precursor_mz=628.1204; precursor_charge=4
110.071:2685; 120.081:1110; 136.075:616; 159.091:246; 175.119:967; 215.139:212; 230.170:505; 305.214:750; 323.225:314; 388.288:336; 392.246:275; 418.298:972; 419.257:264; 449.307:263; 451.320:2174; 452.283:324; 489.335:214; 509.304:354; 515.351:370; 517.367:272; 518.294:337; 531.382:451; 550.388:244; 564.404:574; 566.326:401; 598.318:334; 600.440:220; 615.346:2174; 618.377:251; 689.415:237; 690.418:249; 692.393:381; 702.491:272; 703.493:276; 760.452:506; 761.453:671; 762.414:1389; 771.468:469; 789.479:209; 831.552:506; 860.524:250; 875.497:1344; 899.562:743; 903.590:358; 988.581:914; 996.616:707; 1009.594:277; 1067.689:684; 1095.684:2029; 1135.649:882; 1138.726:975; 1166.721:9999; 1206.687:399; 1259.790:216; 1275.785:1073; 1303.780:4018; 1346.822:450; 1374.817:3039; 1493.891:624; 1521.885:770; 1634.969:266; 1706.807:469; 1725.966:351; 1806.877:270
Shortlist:
#1 (tmtpro)-RVPELPVAHAFLLFPTIER, probability 99%
Mods: a TMTpro tag on the N-terminus | Elemental formula: C113[13C]7H190N28[15N]2O28 | Calculated mass: 2508.4541 Da | Mass error: -0.7 ppm | Explained intensity: 73% | Cleavages seen: 12 of 18 | Source protein: Lipid droplet-associated hydrolase (Ldah, A0AAR0Q0P9) | Residues: 152-170 | Taxon: Mus musculus | Neutral mass: 2508.452 Da
Fragment annotation:
b8: 1166.721
b9: 1303.780
b10: 1374.817
imm(H): 110.071
y5: 615.346
b7: 1095.684
y6: 762.414
y7: 875.497
imm(F): 120.081
a9: 1275.785
a8: 1138.726
y1: 175.119
y8: 988.581
y9: 1135.649
b11: 1521.885
cleaved tag: 305.214
b5: 899.562
b6: 996.616
a7: 1067.689
b11++: 761.453
a11: 1493.891
a10: 1346.822
y10: 1206.687
y4: 518.294
y5-NH3: 598.318
b12: 1634.969
int. TI: 215.139

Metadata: Organism(s): Mus musculus. Sample conditions: material: chondrocytes; extract: total protein (unenriched); fraction: 09. Protease: trypsin. Note that the instrument was Orbitrap Fusion Lumos.